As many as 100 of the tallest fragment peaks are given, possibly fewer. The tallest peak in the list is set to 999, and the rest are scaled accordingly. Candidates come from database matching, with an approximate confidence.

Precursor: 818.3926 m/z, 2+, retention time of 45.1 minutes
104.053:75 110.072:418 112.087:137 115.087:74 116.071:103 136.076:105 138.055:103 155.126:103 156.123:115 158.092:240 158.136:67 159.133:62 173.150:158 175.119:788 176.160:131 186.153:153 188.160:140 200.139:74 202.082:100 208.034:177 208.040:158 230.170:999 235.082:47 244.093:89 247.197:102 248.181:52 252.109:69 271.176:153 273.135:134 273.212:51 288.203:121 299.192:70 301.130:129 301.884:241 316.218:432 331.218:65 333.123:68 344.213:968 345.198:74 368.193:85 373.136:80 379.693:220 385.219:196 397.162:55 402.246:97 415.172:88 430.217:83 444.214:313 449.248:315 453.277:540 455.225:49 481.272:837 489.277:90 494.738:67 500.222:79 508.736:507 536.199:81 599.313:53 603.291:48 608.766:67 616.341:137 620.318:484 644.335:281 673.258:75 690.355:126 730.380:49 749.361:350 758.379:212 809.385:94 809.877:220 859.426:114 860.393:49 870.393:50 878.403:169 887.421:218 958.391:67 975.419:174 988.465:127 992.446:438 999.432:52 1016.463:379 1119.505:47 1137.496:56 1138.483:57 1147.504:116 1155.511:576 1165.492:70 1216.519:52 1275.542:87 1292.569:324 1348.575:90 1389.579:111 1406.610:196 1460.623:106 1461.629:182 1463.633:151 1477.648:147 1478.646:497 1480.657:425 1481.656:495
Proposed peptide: [TMT6plex]-NHYNEEMSNLR
Estimated confidence: near certain
Formula: C65[13C]4H107N20[15N]O23S
Theoretical neutral mass: 1634.7674 Da
Explained intensity: 69%
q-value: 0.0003
Organism: Mus musculus
Residues whose order the peaks leave open: none
Fragment matches: 104.053 -> M immonium | 110.072 -> H immonium | 112.087 -> R-17 immonium | 136.076 -> Y immonium | 158.092 -> y1-17 | 175.119 -> y1 | 202.082 -> SN internal | 230.170 -> whole tag | 244.093 -> NE internal | 271.176 -> y2-17 | 273.135 -> HY-28 internal | 288.203 -> y2 | 301.130 -> HY internal | 316.218 -> a1 | 333.123 -> MSN internal | 344.213 -> b1 | 373.136 -> NEE internal | 385.219 -> y3-17 | 402.246 -> y3 | 415.172 -> HYN internal | 444.214 -> b5^2+ | 453.277 -> a2 | 481.272 -> b2 | 489.277 -> y4 | 500.222 -> b6-17^2+ | 508.736 -> b6^2+ | 536.199 -> YNEE internal | 603.291 -> y5-17 | 608.766 -> b8-18^2+ | 616.341 -> a3 | 620.318 -> y5 | 644.335 -> b3 | 730.380 -> a4 | 749.361 -> y6 | 758.379 -> b4 | 809.385 -> prec-18^2+ | 809.877 -> prec-17^2+ | 859.426 -> a5 | 860.393 -> y7-18 | 870.393 -> b5-17 | 878.403 -> y7 | 887.421 -> b5 | 975.419 -> y8-17 | 988.465 -> a6 | 992.446 -> y8 | 999.432 -> b6-17 | 1016.463 -> b6 | 1119.505 -> a7 | 1137.496 -> y9-18 | 1138.483 -> y9-17 | 1147.504 -> b7 | 1155.511 -> y9 | 1216.519 -> b8-18 | 1275.542 -> y10-17 | 1292.569 -> y10 | 1348.575 -> b9

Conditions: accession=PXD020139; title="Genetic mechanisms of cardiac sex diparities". The sample comes from Mus musculus. Conditions of this sample: material: heart; mixed conditions: sexes and strains or genotypes in one TMT set; fraction: 3. Digestion: trypsin. Acquisition details: instrument Q Exactive HF, fragmentation HCD.